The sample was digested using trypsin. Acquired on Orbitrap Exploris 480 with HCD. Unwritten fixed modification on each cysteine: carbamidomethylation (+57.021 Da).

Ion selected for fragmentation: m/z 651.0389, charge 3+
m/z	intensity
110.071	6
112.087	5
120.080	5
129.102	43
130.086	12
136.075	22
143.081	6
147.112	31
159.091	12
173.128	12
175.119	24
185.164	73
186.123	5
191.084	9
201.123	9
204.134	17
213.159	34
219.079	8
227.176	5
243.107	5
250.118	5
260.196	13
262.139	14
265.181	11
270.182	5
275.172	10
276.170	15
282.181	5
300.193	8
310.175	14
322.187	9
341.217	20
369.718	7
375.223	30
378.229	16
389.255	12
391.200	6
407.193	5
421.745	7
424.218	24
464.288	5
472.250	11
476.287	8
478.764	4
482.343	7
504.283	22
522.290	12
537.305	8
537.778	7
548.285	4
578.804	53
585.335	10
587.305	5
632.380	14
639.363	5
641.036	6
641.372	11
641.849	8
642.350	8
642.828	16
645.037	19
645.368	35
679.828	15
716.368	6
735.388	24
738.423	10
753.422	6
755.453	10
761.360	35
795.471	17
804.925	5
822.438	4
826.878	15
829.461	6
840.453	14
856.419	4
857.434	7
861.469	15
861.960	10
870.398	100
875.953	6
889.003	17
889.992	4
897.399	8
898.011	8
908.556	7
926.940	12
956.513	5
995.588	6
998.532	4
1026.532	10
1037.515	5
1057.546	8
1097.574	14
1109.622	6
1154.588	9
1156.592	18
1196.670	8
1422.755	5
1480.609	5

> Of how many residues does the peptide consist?
Peptide length = 17 residues.

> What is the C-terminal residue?
Arginine, symbol R.

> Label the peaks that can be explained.
R-17 immonium: 112.087
y1: 175.119
a2: 185.164
b2: 213.159
y4^2: 265.181
y6-17^2: 369.718
y6^2: 378.229
y7^2: 421.745
y8^2: 478.764
b4: 482.343
y5-17: 641.372
precursor-18^3: 645.037
precursor-17^3: 645.368
y13^2: 735.388
y6-17: 738.423
y6: 755.453
b7: 795.471
y14-17^2: 804.925
y15-17^2: 861.469
b16^2: 889.003
b8: 908.556
b9: 995.588
y9-17: 1026.532
b10: 1109.622
b11: 1196.670
b13: 1422.755

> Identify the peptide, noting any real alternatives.
  LVLRPSEISNSPEVVRR, 0.99

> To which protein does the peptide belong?
Succinate CoA transferase (HMPREF2531_02046, A0A139LIJ9, Bacteroides intestinalis), residues 340 to 356 (not unique: other genes encoding it, 2).

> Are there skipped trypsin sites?
Yes, 1: after R16.

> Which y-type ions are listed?
y1, y4, y6, y7, y8 and y13.